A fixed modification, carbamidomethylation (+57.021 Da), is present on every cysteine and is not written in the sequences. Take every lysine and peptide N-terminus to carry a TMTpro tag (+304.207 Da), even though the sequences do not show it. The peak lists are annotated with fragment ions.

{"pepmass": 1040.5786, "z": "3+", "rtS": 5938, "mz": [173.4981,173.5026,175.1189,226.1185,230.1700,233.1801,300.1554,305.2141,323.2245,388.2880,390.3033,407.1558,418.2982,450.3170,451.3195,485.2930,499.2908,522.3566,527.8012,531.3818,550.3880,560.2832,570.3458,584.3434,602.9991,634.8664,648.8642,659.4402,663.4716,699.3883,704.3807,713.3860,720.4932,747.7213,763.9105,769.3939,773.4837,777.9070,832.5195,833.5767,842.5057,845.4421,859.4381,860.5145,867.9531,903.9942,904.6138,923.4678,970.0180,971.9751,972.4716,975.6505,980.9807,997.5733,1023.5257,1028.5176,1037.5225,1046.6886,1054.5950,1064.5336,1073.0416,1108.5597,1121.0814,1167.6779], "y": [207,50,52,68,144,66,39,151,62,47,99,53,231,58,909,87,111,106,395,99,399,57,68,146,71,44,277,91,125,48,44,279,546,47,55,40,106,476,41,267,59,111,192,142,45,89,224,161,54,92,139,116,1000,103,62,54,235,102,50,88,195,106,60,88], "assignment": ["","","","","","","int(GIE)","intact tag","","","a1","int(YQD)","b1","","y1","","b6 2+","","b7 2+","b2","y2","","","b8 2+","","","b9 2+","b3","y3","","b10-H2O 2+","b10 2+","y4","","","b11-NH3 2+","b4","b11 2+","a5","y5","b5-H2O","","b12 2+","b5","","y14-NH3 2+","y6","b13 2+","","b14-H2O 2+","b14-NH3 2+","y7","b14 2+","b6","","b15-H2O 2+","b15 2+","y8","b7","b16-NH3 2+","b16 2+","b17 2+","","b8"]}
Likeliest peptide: ILQNSHGIEEEYQDLAAALGLVK, 0.99
PTMs: only the fixed ones | Monoisotopic mass: 3118.7160 Da | Matched intensity: 83% | Cleavages seen: 22 of 22 | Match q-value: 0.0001 | Precursor neutral mass: 3118.714 Da | Order not fixed by the main ion series: none

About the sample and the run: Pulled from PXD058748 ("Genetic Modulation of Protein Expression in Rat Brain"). The sample was taken from Rattus norvegicus. Protein digestion was performed with trypsin. Note that the data were acquired on Orbitrap Fusion with HCD fragmentation.